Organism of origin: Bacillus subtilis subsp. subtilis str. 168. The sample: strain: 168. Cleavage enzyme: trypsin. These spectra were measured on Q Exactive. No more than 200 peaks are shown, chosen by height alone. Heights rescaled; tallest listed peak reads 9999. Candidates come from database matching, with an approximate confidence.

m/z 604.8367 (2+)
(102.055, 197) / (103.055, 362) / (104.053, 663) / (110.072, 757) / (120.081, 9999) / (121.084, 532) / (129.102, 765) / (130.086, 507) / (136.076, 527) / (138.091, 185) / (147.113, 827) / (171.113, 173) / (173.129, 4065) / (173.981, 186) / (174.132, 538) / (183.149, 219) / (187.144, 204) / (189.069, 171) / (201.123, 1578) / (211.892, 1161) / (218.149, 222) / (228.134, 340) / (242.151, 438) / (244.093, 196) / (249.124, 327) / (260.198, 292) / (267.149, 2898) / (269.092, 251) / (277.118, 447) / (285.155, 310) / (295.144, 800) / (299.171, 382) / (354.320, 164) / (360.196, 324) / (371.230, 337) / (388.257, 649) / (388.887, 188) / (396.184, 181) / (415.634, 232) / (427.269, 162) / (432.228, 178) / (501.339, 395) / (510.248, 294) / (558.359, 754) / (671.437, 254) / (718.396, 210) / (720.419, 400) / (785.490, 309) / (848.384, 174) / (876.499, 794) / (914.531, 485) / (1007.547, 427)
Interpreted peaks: y1 +K = 147.113, y2 +L = 260.198, y3 +Q = 388.257, y4 +I = 501.339, y5 +G = 558.359, y7 +NL = 785.490, y8 +E = 914.531, b2 +FF = 295.144, y1-H2O = 129.102, y1-NH3 = 130.086, y3-NH3 = 371.230, a2 = 267.149, int. LG = 171.113, int. NL = 228.134, int. IQ = 242.151, int. EN = 244.093, int. FE-CO = 249.124, int. FE = 277.118, int. NLG = 285.155, int. GIQ = 299.171, imm. E = 102.055, imm. F = 120.081, imm. F 13C = 121.084
Best match: FFENLGIQLK
Conf.: 0.99
Close rivals: none in contention
Mods: none
Elemental formula: C58H89N13O15
Theoretical neutral mass: 1207.6601 Da
Explained intensity: 60%
Protein's organism: Bacillus subtilis
Neutral mass: 1207.659 Da
Residues whose order the peaks leave open: N4-L5